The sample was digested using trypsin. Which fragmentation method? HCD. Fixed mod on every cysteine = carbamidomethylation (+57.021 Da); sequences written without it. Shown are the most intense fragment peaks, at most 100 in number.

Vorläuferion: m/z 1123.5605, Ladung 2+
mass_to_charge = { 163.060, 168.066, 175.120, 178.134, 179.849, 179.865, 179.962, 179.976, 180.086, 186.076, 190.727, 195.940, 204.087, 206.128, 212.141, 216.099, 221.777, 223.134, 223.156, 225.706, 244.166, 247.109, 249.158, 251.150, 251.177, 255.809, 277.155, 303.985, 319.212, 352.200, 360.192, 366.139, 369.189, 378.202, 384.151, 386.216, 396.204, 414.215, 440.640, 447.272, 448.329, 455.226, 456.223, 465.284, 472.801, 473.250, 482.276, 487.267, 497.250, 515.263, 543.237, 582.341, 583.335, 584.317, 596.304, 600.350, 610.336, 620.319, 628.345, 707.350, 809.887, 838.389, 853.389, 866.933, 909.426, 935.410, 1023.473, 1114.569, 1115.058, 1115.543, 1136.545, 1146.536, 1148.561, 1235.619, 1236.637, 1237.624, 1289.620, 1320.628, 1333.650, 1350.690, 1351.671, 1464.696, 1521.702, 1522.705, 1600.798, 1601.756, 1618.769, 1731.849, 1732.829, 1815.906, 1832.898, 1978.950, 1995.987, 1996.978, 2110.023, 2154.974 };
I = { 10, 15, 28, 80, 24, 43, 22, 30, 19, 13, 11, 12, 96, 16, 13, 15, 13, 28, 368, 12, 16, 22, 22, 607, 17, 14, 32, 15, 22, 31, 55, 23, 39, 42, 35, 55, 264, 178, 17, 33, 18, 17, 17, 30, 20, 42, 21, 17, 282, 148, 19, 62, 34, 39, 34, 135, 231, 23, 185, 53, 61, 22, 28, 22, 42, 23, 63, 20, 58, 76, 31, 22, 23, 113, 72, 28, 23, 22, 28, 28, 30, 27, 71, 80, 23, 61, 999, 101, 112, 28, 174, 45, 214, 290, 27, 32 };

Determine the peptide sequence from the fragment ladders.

With a charge of 2+, the precursor at m/z 1123.5605 amounts to 2245.106 Da as a neutral molecule.

The y series goes from the C-terminus, and its starting value is water plus a proton (19.018):
y1 175.120: +156.102 = R
y3 386.216: +211.096 = a gap that may be N + P (this step gives no order)
y4 473.250: +87.034 = S
y5 620.319: +147.069 = F
y6 707.350: +87.031 = S
y7 838.389: +131.039 = M
y8 909.426: +71.037 = A
y9 1023.473: +114.047 = N
y10 1136.545: +113.072 = L/I
y11 1235.619: +99.074 = V
y13 1464.696: +229.077 = a gap that may be D + N (this step gives no order)
y14 1521.702: +57.006 = G
y15 1618.769: +97.067 = P
y16 1731.849: +113.080 = L/I
y17 1832.898: +101.049 = T
Remaining mass between the last y ion and MH+: 413.22 = an unassigned stretch

b ions, from the N-terminus, starting at a proton (1.007):
b2 251.150: +250.143 = a gap that may be H + L/I (this step gives no order)
b3 414.215: +163.065 = Y
b4 515.263: +101.048 = T
b5 628.345: +113.082 = L/I

Putting the steps together: [250.143]YTLPG[229.077]VLNAMSFS[211.096]R. This is not a full sequence. Mass does not tell L from I, so L stands for either.

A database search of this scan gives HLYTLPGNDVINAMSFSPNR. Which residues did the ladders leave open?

HL weighs 250.143, for the gap of 250.143.
ND weighs 229.070, for the gap of 229.077.
PN weighs 211.096, for the gap of 211.096.
Peptide mass: 2245.095 Da (calculated).

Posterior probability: 0.99
Fragment matches: [(175.120, "y1"), (386.216, "y3"), (473.250, "y4"), (620.319, "y5"), (707.350, "y6"), (838.389, "y7"), (909.426, "y8"), (1023.473, "y9"), (1136.545, "y10"), (1235.619, "y11"), (1464.696, "y13"), (1521.702, "y14"), (1618.769, "y15"), (809.887, "y15++"), (1731.849, "y16"), (1832.898, "y17"), (1995.987, "y18"), (251.150, "b2"), (414.215, "b3"), (515.263, "b4"), (628.345, "b5"), (369.189, "y3-NH3"), (456.223, "y4-NH3"), (1601.756, "y15-NH3"), (1978.950, "y18-NH3"), (396.204, "b3-H2O"), (497.250, "b4-H2O"), (610.336, "b5-H2O"), (223.156, "a2"), (487.267, "a4"), (600.350, "a5"), (1115.058, "parent-NH3++"), (249.158, "int LY-CO"), (277.155, "int LY"), (360.192, "int LYT-H2O"), (378.202, "int LYT"), (384.151, "int PGND"), (596.304, "int PGNDVI"), (1522.705, "y14 iso1"), (1996.978, "y18 iso1")]